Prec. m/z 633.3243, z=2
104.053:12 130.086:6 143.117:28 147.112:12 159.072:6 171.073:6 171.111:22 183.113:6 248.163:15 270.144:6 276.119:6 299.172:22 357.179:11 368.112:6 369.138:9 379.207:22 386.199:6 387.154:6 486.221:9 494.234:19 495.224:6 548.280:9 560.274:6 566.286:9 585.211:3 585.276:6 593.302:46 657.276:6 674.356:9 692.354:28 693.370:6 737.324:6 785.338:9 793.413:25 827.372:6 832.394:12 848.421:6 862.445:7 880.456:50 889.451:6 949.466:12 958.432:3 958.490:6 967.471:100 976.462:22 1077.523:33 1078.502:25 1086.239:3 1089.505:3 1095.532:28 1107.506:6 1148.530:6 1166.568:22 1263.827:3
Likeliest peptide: VAQSSTVVDMTK [99%]
Elemental formula: C52H92N14O20S
Error: +0.6 ppm
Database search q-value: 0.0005
Taxon: Cicer arietinum
Order taken from the database: none
Fragment annotation: 104.053: immonium M; 130.086: y1-NH3; 143.117: a2; 147.112: y1; 171.111: b2; 248.163: y2; 276.119: SST internal; 299.172: b3; 379.207: y3; 386.199: b4; 494.234: y4; 548.280: y10++; 593.302: y5; 674.356: y6-H2O; 692.354: y6; 793.413: y7; 862.445: y8-H2O; 880.456: y8; 949.466: y9-H2O; 967.471: y9; 1077.523: y10-H2O; 1078.502: y10-NH3; 1095.532: y10; 1166.568: y11

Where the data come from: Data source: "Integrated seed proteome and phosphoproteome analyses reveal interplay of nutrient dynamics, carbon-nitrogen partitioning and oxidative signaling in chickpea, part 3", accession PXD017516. Derived from Cicer arietinum. The digest was prepared with trypsin. Analysis was carried out on TripleTOF 6600.